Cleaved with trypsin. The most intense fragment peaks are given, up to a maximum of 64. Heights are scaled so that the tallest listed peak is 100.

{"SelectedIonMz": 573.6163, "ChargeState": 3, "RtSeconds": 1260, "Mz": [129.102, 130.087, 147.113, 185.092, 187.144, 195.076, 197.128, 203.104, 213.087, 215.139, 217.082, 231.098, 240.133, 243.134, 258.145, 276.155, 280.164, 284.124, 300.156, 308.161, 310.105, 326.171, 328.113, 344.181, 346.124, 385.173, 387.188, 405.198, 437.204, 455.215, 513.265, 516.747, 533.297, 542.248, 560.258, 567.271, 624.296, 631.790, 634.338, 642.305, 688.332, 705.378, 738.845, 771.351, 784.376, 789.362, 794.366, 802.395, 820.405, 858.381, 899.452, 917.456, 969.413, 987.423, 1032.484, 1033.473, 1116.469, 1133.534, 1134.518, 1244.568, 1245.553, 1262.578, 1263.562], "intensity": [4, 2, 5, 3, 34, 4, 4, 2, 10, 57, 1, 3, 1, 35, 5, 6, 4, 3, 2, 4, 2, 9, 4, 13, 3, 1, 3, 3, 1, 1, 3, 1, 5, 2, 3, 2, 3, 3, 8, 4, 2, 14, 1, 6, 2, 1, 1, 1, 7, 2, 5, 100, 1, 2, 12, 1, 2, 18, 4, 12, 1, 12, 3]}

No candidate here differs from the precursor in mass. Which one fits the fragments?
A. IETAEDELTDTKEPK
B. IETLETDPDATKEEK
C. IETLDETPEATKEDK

Answer: B
Matched b and y ions stand at 5 for A, 18 for B and 11 for C.

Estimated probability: 99%
Annotation: {"917.46": "y8", "215.14": "a2", "243.13": "b2", "1133.53": "y10", "705.38": "y6", "344.18": "b3", "1262.58": "y11", "1244.57": "y11-H2O", "1032.48": "y9", "213.09": "internal DP", "326.17": "b3-H2O", "634.34": "y5", "820.41": "y7", "276.16": "y2", "533.30": "y4", "258.15": "y2-H2O", "147.11": "y1", "129.10": "y1-H2O", "328.11": "internal DPD", "642.31": "internal PDATKE", "405.20": "y3", "387.19": "y3-H2O", "631.79": "y11 2+", "231.10": "internal ET", "346.12": "internal ETD", "513.27": "internal PDATK", "185.09": "internal DP-CO", "284.12": "internal PDA", "688.33": "y12 2+", "784.38": "b7-H2O", "567.27": "y10 2+", "130.09": "y1-NH3", "203.10": "y3 2+", "1245.55": "y11-NH3", "516.75": "y9 2+", "794.37": "y14-H2O 2+", "385.17": "internal PDAT", "217.08": "internal TD"}